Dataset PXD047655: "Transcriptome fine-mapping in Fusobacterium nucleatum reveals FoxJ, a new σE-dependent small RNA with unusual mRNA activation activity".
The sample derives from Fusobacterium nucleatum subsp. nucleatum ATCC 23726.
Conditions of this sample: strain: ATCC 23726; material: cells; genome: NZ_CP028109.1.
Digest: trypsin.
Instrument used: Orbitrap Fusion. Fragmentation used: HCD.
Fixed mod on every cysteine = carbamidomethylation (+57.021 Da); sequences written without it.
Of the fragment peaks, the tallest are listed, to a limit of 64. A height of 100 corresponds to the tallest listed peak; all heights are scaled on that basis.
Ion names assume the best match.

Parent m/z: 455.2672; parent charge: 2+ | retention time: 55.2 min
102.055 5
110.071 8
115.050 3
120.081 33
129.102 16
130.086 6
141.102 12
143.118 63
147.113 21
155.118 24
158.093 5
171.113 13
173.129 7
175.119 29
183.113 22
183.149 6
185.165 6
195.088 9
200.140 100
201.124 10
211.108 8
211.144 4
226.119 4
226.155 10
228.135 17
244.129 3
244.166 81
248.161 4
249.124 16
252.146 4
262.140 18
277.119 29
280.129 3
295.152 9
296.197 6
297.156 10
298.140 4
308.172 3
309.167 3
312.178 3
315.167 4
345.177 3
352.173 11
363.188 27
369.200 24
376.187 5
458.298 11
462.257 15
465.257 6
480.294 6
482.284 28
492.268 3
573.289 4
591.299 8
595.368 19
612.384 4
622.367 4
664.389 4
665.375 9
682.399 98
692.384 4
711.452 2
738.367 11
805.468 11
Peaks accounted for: 175.119 [y1 +R], 312.178 [y2 +H], 369.200 [y3 +G], 482.284 [y4 +L], 595.368 [y5 +L], 682.399 [y6 +S], 228.135 [b2 +NI], 315.167 [b3 +S], 158.093 [y1-NH3], 295.152 [y2-NH3], 352.173 [y3-NH3], 465.257 [y4-NH3], 664.389 [y6-H2O], 665.375 [y6-NH3], 211.108 [b2-NH3], 297.156 [b3-H2O], 298.140 [b3-NH3], 200.140 [a2], 173.129 [internal IS-CO], 183.113 [internal IS-H2O], 195.088 [internal GH], 201.124 [internal IS], 308.172 [internal LGH], 110.071 [imm(H)]
Potential peptides:
1) NISLLGHR - 0.99
PTMs: none; Calculated monoisotopic mass: 908.5192 Da; Cleavages seen: 6 of 7; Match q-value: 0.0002; Order taken from the database: N1-I2
Apparently also in the isolation window: AVFEVTDK (2+, m/z 454.74): 147.113 [y1], 171.113 [b2], 262.140 [y2], 363.188 [y3], 462.257 [y4], 591.299 [y5], 738.367 [y6]